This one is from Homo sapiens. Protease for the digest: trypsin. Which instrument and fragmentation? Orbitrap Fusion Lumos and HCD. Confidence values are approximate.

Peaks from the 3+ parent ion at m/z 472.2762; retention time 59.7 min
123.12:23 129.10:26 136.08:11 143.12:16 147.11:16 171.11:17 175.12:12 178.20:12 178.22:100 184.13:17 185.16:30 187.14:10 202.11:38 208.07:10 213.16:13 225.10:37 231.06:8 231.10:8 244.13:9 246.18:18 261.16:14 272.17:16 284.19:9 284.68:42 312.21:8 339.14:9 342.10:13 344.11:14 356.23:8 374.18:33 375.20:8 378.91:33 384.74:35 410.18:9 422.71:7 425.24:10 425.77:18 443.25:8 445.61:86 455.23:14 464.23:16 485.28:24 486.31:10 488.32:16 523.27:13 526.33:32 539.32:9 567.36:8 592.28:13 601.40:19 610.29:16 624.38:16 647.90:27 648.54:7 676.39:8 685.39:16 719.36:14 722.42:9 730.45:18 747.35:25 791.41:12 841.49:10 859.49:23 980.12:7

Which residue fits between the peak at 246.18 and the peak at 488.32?
The gap equals 242.14 and corresponds to lysine (K) with a diglycine remnant of ubiquitin, which has a residue mass of 242.14.

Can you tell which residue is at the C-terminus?
It is lysine (K).

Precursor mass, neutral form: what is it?
A neutral mass of 1413.807 Da follows from (m/z − 1.00728) × 3.

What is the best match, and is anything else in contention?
{"IVETIEELK(+114.04)VK": "98%"}

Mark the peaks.
y1-H2O (129.10); y1 (147.11); a2 (185.16); b2 (213.16); y2 (246.18); b4-H2O (425.24); b4 (443.25); y3 (488.32); y4 (601.40); b6 (685.39); y5 (730.45); y6-H2O (841.49); y6 (859.49)

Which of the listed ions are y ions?
y1, y2, y3, y4, y5 and y6.

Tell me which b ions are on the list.
b2, b4 and b6.

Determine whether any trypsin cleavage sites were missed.
The peptide contains none.